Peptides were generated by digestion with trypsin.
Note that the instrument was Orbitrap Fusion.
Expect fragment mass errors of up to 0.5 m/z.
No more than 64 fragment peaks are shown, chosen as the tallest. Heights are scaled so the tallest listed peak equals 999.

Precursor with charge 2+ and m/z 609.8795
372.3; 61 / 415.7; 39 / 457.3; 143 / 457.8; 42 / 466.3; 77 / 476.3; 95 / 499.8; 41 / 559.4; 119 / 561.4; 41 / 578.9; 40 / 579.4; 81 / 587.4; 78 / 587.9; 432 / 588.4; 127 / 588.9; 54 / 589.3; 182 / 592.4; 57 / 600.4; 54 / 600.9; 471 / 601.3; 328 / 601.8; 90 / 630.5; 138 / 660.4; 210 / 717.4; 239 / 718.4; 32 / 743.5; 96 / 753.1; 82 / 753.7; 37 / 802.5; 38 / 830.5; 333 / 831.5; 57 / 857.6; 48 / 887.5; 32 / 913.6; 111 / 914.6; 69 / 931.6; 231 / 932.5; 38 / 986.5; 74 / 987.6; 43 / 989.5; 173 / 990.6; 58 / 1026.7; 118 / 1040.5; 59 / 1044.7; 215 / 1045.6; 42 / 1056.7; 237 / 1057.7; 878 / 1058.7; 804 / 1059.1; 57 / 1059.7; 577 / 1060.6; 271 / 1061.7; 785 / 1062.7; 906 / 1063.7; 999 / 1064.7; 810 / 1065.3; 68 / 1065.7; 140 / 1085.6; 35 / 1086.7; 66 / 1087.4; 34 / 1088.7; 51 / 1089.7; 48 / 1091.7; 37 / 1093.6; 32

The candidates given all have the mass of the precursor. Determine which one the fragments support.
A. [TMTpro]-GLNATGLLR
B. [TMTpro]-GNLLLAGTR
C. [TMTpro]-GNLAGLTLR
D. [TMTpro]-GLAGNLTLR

C.

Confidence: near certain, 99%
Peak identities: 476.3 (b2), 559.4 (y5), 561.4 (a3), 589.3 (b3), 600.9 (p-H2O^2+), 630.5 (y6), 660.4 (b4), 717.4 (b5), 718.4 (b5 isotope), 743.5 (y7), 802.5 (a6), 830.5 (b6), 831.5 (b6 isotope), 857.6 (y8), 913.6 (b7-H2O), 931.6 (b7), 932.5 (b7 isotope), 1026.7 (b8-H2O), 1044.7 (b8), 1045.6 (b8 isotope)